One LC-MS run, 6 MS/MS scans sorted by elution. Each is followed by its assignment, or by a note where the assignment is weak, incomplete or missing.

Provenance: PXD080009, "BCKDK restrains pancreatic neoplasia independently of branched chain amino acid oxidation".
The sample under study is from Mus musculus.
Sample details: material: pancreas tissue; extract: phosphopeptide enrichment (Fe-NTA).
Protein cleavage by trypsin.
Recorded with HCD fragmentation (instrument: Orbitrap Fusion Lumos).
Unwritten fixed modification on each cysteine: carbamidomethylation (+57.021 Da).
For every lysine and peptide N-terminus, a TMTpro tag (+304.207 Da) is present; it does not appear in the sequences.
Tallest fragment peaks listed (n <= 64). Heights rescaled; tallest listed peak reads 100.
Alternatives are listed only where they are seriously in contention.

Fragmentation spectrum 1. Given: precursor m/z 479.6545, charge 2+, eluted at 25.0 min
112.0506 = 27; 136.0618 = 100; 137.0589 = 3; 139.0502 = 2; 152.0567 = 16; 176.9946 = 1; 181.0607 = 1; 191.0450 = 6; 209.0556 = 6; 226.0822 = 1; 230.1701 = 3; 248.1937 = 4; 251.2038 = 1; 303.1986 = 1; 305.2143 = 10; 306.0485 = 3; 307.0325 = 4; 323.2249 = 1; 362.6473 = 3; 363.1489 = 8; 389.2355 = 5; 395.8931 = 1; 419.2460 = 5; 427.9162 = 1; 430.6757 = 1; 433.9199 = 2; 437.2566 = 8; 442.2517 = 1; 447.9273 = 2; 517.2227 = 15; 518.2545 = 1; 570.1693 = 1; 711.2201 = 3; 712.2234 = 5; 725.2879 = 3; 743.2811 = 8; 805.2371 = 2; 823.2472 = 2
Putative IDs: unidentified

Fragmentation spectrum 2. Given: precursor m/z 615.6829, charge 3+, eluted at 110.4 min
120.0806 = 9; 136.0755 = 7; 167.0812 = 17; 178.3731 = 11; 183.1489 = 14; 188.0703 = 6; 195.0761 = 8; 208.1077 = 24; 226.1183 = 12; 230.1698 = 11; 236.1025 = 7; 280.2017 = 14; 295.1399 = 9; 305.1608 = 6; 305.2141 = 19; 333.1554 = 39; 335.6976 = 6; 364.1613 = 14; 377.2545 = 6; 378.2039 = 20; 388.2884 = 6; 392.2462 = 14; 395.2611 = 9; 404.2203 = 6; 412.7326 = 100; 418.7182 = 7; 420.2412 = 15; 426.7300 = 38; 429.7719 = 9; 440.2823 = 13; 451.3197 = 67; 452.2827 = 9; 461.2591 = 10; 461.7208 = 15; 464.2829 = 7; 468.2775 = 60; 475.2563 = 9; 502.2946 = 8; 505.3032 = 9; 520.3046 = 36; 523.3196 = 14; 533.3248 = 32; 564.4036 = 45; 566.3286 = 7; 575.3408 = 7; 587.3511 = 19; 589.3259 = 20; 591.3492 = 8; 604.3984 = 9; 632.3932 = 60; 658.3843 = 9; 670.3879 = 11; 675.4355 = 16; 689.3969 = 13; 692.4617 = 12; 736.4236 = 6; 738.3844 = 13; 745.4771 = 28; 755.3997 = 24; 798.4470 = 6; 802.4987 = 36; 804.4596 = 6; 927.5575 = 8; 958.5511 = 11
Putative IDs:
1. DLVLGSS[+79.9663]PQLK - 0.95
Modified residues: phosphorylation on S7
Backbone bonds with an ion: 9 of 10
Source protein: Ankyrin repeat domain-containing protein SOWAHC (Sowahc, Q8C0J6)
Peak labels: 451.3197 y1 | 632.3932 b3 | 564.4036 y2 | 802.4987 b5 | 533.3248 b2 | 745.4771 b4 | 305.2141 tag ion | 675.4355 y3-NH3 | 420.2412 b1 | 392.2462 a1 | 692.4617 y3 | 958.5511 b7-H3PO4 | 395.2611 y4++ | 429.7719 y5-H3PO4++ | 604.3984 a3

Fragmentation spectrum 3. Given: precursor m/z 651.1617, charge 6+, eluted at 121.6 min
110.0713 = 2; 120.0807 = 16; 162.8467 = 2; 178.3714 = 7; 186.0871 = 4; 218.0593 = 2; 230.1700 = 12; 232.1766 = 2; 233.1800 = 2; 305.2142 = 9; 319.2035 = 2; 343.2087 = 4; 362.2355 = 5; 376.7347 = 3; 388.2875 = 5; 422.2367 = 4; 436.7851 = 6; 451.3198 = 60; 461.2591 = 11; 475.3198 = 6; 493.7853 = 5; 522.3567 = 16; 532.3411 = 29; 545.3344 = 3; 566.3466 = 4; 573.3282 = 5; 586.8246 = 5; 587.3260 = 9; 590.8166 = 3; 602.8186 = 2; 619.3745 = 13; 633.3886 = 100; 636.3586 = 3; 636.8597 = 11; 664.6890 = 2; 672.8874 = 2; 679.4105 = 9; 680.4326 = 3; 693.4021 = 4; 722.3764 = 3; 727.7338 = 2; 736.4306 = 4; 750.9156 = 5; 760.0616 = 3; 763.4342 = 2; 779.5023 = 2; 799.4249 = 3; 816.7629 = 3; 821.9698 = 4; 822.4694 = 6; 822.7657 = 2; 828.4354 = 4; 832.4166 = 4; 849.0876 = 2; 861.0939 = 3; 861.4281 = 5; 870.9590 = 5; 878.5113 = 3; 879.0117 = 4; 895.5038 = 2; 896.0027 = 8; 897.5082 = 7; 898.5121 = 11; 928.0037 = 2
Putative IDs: no reliable match

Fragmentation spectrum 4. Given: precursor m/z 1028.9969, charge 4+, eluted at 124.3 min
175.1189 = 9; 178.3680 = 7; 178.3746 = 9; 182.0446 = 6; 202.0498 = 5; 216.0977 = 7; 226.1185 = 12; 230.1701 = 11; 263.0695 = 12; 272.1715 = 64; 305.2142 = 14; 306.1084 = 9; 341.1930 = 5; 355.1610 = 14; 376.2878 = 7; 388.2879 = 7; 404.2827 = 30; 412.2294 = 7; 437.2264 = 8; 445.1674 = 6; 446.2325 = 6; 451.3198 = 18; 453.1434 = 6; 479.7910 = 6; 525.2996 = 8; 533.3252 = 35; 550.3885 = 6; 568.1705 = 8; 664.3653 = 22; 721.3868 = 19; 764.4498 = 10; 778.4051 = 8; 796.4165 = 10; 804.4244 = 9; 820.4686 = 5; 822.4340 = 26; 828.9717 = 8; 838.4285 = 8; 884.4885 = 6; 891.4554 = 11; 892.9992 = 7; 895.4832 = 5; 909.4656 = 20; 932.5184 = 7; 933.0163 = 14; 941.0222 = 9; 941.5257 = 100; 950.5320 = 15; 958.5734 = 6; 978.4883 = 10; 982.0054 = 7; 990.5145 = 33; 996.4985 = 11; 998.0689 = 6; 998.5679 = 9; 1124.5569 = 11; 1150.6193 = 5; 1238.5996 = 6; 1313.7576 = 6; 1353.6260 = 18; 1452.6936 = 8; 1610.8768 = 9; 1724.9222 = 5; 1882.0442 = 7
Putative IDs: unassigned

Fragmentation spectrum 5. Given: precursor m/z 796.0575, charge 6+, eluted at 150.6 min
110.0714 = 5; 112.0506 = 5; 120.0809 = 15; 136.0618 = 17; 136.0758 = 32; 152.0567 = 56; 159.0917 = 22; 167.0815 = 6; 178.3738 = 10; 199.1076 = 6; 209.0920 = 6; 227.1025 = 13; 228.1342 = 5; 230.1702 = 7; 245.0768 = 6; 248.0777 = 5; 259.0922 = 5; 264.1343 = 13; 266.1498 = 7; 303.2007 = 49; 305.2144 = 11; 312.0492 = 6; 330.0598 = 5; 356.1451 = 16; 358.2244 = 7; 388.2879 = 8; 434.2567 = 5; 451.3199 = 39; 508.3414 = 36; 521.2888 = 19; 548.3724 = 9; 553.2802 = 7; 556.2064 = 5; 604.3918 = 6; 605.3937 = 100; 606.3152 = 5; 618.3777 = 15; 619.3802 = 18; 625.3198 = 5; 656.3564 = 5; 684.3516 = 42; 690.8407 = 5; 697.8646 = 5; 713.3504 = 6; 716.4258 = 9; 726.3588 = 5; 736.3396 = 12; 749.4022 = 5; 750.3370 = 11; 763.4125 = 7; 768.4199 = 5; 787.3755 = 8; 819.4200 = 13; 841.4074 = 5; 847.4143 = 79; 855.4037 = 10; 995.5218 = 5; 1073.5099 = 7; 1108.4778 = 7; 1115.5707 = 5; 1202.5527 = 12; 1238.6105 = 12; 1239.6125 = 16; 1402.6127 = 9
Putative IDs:
1. TDYYPEEMS[+79.9663]PPLMNPVS[+79.9663]PPQALLQENHPSVIVQPGK - 0.70
2. TDYYPEEMS[+79.9663]PPLMNPVSPPQALLQENHPS[+79.9663]VIVQPGK - 0.20
Localization is not certain.
Source protein: Krueppel-like factor 3 (Klf3, Q60980)
Peak labels under the best match: 605.3937 y3 | 847.4143 b4 | 303.2007 y3++ | 684.3516 b3 | 451.3199 y1 | 508.3414 y2 | 136.0758 immonium Y | 521.2888 b2 | 356.1451 int. PEE | 819.4200 a4 | 227.1025 int. PE | 1202.5527 b7 | 305.2144 tag ion | 716.4258 y4-NH3 | 1402.6127 b9-H3PO4 | 1073.5099 b6 | 553.2802 int. PPLMN | 209.0920 int. PE-H2O | 199.1076 int. PE-CO | 656.3564 a3 | 259.0922 int. EE | 228.1342 int. VQ | 110.0714 immonium H

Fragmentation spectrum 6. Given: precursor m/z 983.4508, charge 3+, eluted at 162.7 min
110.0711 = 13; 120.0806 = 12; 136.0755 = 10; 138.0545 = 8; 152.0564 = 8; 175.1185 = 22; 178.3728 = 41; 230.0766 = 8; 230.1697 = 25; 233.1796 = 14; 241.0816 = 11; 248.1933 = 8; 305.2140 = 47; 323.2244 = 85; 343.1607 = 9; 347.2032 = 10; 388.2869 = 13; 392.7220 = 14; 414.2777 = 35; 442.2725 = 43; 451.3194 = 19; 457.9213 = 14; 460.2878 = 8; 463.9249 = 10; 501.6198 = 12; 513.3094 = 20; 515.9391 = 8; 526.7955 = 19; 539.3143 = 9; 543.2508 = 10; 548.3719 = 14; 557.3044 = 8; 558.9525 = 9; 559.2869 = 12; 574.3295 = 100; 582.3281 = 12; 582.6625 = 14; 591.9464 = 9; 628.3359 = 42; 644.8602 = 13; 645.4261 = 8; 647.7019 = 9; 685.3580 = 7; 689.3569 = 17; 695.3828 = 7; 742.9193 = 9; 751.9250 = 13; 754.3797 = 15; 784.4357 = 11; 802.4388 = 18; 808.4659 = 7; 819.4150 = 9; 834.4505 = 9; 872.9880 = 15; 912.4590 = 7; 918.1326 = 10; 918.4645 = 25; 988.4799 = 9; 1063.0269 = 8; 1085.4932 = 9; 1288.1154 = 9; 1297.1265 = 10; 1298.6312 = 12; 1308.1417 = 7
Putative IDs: no reliable match